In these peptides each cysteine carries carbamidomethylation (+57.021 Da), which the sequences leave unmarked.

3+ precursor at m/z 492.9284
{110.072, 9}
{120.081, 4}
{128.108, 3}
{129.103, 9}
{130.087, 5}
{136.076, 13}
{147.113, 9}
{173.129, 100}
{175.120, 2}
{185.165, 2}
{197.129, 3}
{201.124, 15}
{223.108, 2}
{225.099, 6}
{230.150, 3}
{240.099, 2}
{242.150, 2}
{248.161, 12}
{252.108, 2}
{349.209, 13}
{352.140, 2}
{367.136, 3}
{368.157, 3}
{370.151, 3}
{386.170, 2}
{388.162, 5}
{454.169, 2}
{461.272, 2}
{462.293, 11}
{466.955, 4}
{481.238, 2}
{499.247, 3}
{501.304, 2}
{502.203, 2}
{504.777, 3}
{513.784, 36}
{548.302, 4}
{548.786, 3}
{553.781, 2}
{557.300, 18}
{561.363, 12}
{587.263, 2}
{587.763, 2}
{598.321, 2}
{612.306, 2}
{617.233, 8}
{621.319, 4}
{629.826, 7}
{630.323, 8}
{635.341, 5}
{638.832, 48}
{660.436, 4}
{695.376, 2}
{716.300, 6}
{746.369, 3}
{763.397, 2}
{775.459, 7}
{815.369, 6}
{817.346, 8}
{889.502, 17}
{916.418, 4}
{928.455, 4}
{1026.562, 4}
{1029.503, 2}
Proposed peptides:
#1 SLYSHNDVVLTTK: almost certain
Modifications: none; Formula: C65H105N17O22; Matched intensity: 82%; Bonds covered: 12 of 12; Source protein: DDB1- and CUL4-associated factor 10 (DCAF10, Q5QP82); Residues: 523-535; Species: Homo sapiens; Observed mass: 1475.763 Da; Order not fixed by the main ion series: none
Annotated peaks: 147.113 y1, 248.161 y2, 349.209 y3, 462.293 y4, 561.363 y5, 660.436 y6, 775.459 y7, 889.502 y8, 1026.562 y9, 513.784 y9(2+), 557.300 y10(2+), 638.832 y11(2+), 695.376 y12(2+), 201.124 b2, 817.346 b7, 916.418 b8, 129.103 y1-H2O, 130.087 y1-NH3, 230.150 y2-H2O, 504.777 y9-H2O(2+), 548.786 y10-NH3(2+), 629.826 y11-H2O(2+), 630.323 y11-NH3(2+), 499.247 b9-H2O(2+), 173.129 a2, 225.099 int SH, 252.108 int HN, 367.136 int HND, 370.151 int YSH-H2O, 388.162 int YSH, 454.169 int SHND, 502.203 int YSHN, 110.072 Imm-H, 136.076 Imm-Y

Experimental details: Taxon: Homo sapiens. Digestion protease: trypsin. Fragmented by HCD.